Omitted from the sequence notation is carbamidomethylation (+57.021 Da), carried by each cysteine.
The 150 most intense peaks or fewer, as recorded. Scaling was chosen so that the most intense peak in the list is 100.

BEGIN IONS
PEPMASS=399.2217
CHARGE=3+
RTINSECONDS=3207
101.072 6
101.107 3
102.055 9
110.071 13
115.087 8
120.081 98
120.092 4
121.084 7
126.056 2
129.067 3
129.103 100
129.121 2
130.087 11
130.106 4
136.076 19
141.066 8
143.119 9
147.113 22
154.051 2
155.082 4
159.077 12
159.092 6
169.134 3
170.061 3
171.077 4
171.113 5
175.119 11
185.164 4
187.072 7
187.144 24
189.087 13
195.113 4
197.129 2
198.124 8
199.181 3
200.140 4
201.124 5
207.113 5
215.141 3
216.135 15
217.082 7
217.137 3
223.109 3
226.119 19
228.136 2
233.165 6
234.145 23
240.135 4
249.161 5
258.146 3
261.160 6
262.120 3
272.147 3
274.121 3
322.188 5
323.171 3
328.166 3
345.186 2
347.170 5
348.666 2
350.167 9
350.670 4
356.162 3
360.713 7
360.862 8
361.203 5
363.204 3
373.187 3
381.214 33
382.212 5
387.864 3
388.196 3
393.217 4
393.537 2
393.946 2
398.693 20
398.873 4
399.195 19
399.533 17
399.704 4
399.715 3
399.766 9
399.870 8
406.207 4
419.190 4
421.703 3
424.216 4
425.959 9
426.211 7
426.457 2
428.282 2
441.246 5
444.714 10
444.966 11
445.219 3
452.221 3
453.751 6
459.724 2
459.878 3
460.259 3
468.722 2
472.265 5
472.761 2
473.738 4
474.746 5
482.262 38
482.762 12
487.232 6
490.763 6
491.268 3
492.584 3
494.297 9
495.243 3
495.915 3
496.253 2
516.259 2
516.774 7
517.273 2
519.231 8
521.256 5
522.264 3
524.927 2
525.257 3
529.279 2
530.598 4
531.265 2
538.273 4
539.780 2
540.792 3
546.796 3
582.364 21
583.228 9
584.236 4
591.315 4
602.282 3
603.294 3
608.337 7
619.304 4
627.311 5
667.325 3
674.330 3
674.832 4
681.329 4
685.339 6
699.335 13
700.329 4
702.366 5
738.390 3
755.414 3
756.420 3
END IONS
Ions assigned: 129.103 y1-H2O+, 120.081 imm. F, 381.214 y3+, 234.145 y2+, 147.113 y1+, 216.135 b2+, 130.087 y1-NH3+, 494.297 y4+, 198.124 b2-H2O+, 121.084 imm. F 13C, 608.337 y5+, 101.072 imm. Q, 490.763 y8++, 487.232 internal-PQFN, 441.246 b4+, 424.216 b4-NH3+, 591.315 y5-NH3+, 130.106 y1-H2O+ 13C, 393.217 parent-H2O+++, 373.187 internal-PQF, 755.414 y6+, 491.268 y8++ 13C, 738.390 y6-NH3+, 101.107 imm. K, 217.137 b2+ 13C, 363.204 y3-H2O+
Top hit: SKPQFNIFSK
Match confidence: 99%
PTMs: none; Molecular formula: C56H86N14O15; Calculated mass: 1194.6397 Da; Intensity explained: 35%

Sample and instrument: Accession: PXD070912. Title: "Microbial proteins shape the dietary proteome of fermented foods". The peptides result from digestion with trypsin. Fragment spectra were generated by HCD and measured on Orbitrap Exploris 480.